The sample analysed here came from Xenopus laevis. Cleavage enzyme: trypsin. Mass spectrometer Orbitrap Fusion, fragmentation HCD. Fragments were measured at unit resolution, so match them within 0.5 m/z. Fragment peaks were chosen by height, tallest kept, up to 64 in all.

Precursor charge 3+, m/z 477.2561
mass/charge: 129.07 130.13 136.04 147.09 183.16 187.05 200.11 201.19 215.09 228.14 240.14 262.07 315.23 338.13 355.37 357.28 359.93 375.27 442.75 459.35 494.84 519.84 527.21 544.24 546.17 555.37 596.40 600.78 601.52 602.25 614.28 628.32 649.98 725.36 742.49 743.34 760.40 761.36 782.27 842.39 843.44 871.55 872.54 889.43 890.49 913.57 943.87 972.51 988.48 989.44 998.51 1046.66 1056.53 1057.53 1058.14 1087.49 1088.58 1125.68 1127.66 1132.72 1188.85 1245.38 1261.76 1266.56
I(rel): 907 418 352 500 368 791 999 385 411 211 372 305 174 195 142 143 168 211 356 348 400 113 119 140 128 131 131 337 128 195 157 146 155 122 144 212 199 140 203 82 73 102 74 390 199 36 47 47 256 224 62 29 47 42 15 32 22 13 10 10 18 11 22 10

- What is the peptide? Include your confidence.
  NLDVVEQEKIDK, probability 99%

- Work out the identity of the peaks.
  129.07 = y1-H2O | 147.09 = y1 | 200.11 = a2 | 228.14 = b2 | 262.07 = y2 | 315.23 = a3 | 357.28 = y3-H2O or y9-H2O 3+ | 375.27 = y3 | 494.84 = y8 2+ | 544.24 = y9 2+ | 602.25 = y10 2+ | 614.28 = y5-H2O | 743.34 = y6-NH3 | 760.40 = y6 | 889.43 = y7 | 890.49 = y7 M+1 | 988.48 = y8 | 1087.49 = y9 | 1088.58 = y9 M+1

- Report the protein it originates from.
  phosphopyruvate hydratase (eno1.L, Q8AVT0), residues 81 to 92.